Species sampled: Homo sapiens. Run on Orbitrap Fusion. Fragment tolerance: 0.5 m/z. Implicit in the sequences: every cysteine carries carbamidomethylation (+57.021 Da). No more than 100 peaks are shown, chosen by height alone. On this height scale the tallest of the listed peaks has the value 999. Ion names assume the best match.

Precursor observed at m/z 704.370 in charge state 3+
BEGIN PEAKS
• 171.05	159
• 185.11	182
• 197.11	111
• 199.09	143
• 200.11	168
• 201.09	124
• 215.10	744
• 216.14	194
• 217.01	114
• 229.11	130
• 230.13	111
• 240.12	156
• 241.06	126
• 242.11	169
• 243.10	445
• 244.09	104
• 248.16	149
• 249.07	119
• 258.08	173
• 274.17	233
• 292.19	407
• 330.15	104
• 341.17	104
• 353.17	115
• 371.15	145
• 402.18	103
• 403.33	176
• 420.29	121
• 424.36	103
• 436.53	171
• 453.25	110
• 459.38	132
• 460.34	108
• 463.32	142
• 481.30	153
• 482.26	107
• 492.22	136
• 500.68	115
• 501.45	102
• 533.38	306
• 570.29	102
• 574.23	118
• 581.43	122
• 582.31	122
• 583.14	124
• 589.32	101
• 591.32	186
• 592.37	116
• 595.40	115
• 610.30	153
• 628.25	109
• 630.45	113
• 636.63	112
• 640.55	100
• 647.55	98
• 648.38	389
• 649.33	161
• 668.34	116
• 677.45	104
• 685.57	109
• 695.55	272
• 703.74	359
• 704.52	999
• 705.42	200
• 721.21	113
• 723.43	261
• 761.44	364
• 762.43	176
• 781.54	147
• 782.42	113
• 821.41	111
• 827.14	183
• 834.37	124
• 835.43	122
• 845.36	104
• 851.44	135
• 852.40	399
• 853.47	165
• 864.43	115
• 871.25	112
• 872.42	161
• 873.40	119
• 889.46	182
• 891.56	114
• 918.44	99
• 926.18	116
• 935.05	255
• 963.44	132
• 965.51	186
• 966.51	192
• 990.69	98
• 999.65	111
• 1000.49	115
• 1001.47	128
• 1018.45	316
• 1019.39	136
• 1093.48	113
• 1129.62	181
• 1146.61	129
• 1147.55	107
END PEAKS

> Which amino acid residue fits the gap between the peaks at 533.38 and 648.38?
The residue matching the gap of 115.00 is aspartate (D), residue mass 115.03.

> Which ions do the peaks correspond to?
  292.19 y2+ +HK(+8.01)
  420.29 y3+ +Q
  533.38 y4+ +L
  648.38 y5+ +D
  761.44 y6+ +L
  889.46 y7+ +Q
  1018.45 y8+ +E
  1146.61 y9+ +Q
  630.45 y10++ +L
  827.14 y13++ +K(+8.01)QE
  891.56 y14++ +E
  935.05 y15++ +S
  999.65 y16++ +E
  243.10 b2+ +LE
  330.15 b3+ +S
  595.40 b5+ +EK(+8.01)
  723.43 b6+ +Q
  852.40 b7+ +E
  965.51 b8+ +L
  1093.48 b9+ +Q
  274.17 y2-H2O+
  834.37 b7-H2O+
  215.10 a2+
  649.33 y5+ isotope
  762.43 y6+ isotope
  853.47 b7+ isotope
  1019.39 y8+ isotope
  1147.55 y9+ isotope

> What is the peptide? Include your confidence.
LESEK(+8.01)QELQEQLDLQHK(+8.01) (0.99)